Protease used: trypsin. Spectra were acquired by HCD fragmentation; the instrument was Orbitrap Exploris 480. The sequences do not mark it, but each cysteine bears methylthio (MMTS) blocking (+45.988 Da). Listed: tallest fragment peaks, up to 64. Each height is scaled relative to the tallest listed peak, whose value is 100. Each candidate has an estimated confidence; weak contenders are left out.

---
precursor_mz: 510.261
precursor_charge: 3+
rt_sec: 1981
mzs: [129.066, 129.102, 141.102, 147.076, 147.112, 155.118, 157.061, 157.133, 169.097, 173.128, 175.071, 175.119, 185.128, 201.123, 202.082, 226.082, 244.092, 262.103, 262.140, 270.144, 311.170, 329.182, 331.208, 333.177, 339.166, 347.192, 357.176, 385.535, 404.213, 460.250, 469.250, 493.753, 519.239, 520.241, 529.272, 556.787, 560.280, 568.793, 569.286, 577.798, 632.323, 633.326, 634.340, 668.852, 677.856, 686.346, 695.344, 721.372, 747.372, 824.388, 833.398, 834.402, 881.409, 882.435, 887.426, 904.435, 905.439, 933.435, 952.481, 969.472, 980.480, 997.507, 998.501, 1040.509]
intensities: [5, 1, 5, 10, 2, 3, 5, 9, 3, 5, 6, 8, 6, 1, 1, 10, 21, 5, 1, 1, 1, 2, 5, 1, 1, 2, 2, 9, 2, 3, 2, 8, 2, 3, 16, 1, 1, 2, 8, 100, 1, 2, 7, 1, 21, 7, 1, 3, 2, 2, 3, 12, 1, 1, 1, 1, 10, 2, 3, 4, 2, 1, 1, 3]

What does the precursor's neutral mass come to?
1527.761 Da; that is (m/z − 1.00728) times 3.

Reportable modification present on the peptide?
No modification to report.

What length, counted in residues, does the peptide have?
Length: 15 residues.

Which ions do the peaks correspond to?
175.119 (y1+); 331.208 (y3+); 460.250 (y4+); 686.346 (y6+); 493.753 (y9++); 529.272 (y10++); 577.798 (y11++); 634.340 (y12++); 677.856 (y13++); 721.372 (y14++); 175.071 (b2+); 262.103 (b3+); 882.435 (y8-NH3+); 969.472 (y9-NH3+); 1040.509 (y10-NH3+); 568.793 (y11-H2O++); 569.286 (y11-NH3++); 668.852 (y13-H2O++); 157.061 (b2-H2O+); 244.092 (b3-H2O+); 357.176 (b4-H2O+); 147.076 (a2+); 141.102 (internal PA-CO); 169.097 (internal PA); 173.128 (internal SL-CO); 201.123 (internal SL); 469.250 (internal PASGR)

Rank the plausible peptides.
- SSSLPASGRPEEGVR	0.99
Apparently also in the isolation window: IASNLDAADK [z=2] - 147.112 (y1+); 185.128 (b2+); 262.140 (y2+); 333.177 (y3+); 404.213 (y4+); 519.239 (y5+); 632.323 (y6+); 833.398 (y8+); 904.435 (y9+)